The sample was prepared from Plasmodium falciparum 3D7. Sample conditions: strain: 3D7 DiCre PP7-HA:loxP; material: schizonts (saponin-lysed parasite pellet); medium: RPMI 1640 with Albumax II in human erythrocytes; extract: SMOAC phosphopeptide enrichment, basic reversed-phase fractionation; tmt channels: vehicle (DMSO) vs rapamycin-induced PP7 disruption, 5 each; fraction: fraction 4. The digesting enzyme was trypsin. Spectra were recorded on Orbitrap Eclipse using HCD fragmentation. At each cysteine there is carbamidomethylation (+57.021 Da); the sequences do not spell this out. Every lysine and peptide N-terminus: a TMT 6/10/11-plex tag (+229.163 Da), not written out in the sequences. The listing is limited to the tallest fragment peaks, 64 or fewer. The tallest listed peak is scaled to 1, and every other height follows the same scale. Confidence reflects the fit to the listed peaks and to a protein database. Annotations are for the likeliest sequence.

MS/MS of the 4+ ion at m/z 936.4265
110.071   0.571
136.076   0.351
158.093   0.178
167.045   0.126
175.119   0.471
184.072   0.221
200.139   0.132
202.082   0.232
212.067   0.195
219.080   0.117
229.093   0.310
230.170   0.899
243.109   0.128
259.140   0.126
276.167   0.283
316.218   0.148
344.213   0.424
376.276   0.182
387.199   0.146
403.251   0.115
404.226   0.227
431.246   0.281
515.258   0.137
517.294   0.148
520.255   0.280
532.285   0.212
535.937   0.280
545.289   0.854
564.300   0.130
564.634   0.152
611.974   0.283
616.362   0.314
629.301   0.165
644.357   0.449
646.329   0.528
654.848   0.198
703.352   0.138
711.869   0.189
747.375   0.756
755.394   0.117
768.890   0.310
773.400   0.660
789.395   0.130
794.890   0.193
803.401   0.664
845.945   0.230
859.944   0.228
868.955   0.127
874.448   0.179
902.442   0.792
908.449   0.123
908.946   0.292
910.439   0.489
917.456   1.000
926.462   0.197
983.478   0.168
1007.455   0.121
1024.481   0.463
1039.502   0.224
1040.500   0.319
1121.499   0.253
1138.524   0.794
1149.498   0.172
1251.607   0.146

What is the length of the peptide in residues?
29 residues.

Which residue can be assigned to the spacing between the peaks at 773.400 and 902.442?
The spacing comes out at 129.042. That corresponds to glutamate (E), residue mass 129.043.

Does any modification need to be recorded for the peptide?
The answer is yes: phosphorylation on S12.

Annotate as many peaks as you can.
- y1 +R, 175.12
- y2 +T, 276.17
- y3 +Q, 404.23
- y4 +Q, 532.29
- y5 +N, 646.33
- y6 +T, 747.38
- y7 +Y, 910.44
- y8 +N, 1024.48
- y9 +N, 1138.52
- y10 +I, 1251.61
- b1 +N, 344.21
- b2 +S, 431.25
- b3 +N, 545.29
- b4 +V, 644.36
- b5 +E, 773.40
- b6 +E, 902.44
- b7 +H, 1039.50
- b7++, 520.26
- b9++ +LR, 654.85
- b10++ +N, 711.87
- b11++ +N, 768.89
- y1-NH3, 158.09
- y2-NH3, 259.14
- y3-NH3, 387.20
- y4-NH3, 515.26
- y5-NH3, 629.30
- y8-NH3, 1007.46
- y9-NH3, 1121.50
- b5-H2O, 755.39
- b10-NH3++, 703.35
- b12-H3PO4++, 803.40
- b13-H3PO4++, 859.94
- b14-H3PO4++, 917.46
- a1, 316.22
- a2, 403.25
- a3, 517.29
- a4, 616.36
- a6, 874.45
- int SN-H2O, 184.07
- int SN, 202.08
- int NN, 229.09
- int NQ, 243.11
- imm. H, 110.07
- imm. Y, 136.08
- tag ion, 230.17

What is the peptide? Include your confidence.
* NSNVEEHLRNNS[Phospho]IDMNNSNINNYTNQQTR, 0.95

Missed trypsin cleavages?
Missed cleavages: 1; C-terminal to R9.

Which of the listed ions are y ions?
y1, y2, y3, y4, y5, y6, y7, y8, y9 and y10.

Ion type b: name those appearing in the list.
b1, b2, b3, b4, b5, b6, b7, b9, b10 and b11.